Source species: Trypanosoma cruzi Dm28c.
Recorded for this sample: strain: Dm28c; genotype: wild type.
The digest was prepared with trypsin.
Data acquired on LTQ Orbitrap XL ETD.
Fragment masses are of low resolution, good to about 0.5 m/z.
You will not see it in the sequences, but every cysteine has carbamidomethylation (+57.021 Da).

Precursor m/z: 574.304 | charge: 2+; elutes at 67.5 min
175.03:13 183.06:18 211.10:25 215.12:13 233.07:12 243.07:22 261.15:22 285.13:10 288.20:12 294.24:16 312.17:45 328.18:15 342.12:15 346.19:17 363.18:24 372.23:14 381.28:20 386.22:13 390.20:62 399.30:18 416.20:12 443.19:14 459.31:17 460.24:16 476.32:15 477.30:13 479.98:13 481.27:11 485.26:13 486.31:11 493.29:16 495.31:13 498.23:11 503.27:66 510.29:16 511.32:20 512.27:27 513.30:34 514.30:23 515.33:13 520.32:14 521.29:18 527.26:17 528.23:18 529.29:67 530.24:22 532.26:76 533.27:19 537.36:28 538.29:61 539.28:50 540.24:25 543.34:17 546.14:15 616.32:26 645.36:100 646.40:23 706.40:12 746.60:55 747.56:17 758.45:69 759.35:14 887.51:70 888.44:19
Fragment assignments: 532.26 is y4; 645.36 is y5; 758.45 is y6; 887.51 is y7; 479.98 is y8 2+; 261.15 is b2; 390.20 is b3; 503.27 is b4; 616.32 is b5; 386.22 is y3-NH3; 243.07 is b2-H2O; 372.23 is b3-H2O; 485.26 is b4-H2O; 233.07 is a2; 533.27 is y4 M+1; 646.40 is y5 M+1; 759.35 is y6 M+1; 888.44 is y7 M+1
First choice: [Acetyl]-FAELLEQQK
Reliability: moderate